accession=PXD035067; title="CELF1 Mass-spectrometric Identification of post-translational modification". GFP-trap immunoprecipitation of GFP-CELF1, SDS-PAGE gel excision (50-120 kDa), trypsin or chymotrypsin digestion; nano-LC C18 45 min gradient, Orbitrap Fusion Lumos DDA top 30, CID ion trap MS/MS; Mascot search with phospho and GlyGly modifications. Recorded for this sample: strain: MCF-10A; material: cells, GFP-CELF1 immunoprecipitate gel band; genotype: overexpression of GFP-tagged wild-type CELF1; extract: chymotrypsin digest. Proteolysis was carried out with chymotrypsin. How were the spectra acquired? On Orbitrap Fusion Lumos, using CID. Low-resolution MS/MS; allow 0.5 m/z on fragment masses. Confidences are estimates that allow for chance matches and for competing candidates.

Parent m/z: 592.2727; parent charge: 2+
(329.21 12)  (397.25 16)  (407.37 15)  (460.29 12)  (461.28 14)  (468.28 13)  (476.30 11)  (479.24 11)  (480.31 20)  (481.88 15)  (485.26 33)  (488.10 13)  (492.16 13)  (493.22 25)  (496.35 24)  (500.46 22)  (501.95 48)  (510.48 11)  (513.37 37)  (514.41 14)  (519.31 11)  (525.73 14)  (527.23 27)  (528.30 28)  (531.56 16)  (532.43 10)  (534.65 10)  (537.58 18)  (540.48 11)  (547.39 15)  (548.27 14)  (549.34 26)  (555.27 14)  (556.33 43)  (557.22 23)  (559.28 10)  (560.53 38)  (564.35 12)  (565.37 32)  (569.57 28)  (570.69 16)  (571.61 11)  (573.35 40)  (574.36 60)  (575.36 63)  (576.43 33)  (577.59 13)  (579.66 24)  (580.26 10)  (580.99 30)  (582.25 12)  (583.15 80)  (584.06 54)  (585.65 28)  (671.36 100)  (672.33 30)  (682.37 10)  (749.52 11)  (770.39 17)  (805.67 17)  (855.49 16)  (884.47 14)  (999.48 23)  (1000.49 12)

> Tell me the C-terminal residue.
Y = tyrosine.

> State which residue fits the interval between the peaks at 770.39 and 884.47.
A difference of 114.08 is observed; it matches asparagine (N), residue mass 114.04.

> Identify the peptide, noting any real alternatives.
ALDNVDARM[Oxidation]Y
Confidence in the match: very strong

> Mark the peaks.
671.36: y5+, 583.15: p-H2O++, 501.95: b9++, 556.33: y4+, 513.37: b5+, 485.26: y3+, 672.33: y5+ isotope, 999.48: y8+, 500.46: y8++, 770.39: y6+, 397.25: b4-NH3+, 855.49: b8+, 514.41: b5+ isotope, 884.47: y7+, 468.28: y3-NH3+, 1000.49: y8+ isotope, 329.21: y2+, 682.37: b7-NH3+